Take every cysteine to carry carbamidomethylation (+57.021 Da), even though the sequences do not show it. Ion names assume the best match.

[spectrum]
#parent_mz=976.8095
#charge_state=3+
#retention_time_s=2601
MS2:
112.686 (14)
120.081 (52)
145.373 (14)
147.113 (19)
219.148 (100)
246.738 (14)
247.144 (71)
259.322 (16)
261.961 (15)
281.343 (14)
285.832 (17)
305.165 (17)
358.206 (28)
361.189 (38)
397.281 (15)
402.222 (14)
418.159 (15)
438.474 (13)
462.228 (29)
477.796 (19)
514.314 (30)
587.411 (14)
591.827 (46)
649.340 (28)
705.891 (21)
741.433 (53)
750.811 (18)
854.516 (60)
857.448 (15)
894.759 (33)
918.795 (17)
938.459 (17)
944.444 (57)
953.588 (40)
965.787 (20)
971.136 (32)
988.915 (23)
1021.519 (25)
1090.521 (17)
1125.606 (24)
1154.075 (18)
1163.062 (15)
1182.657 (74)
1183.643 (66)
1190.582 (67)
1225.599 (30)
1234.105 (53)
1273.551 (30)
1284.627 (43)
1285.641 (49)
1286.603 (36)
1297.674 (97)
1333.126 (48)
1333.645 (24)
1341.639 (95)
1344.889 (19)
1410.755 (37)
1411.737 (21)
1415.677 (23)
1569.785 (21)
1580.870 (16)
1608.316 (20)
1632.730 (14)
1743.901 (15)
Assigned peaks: {"immonium F": 120.081, "y1": 147.113, "a2": 219.148, "b2": 247.144, "y3": 358.206, "b3": 361.189, "b4": 462.228, "y4": 514.314, "y11²⁺": 591.827, "y12²⁺": 649.340, "y13²⁺": 705.891, "y6": 741.433, "y7": 854.516, "y27³⁺": 894.759, "y8": 953.588, "precursor-NH3³⁺": 971.136, "y20²⁺": 1021.519, "y11": 1182.657, "y24²⁺": 1190.582, "y25-NH3²⁺": 1225.599, "y25²⁺": 1234.105, "b13": 1273.551, "y26²⁺": 1284.627, "y12": 1297.674, "y27-NH3²⁺": 1333.126, "y27²⁺": 1341.639, "y13": 1410.755}
First choice: VFNTSGGSHSGQNSGTLN[Deamidated]GGDVINLRPNK [0.99]
Modifications: deamidation on N18
Calculated mass: 2927.4122 Da
From protein: Ras-related protein Rab-23 (RAB23, Q9ULC3)
Residues: 193-221
Residues the ladder does not order: V1-F2, G6-H9, S10-N13, S14-T16, G19-D21, N24-L25, P27-N28

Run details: Derived from Homo sapiens. Fragmentation type: HCD.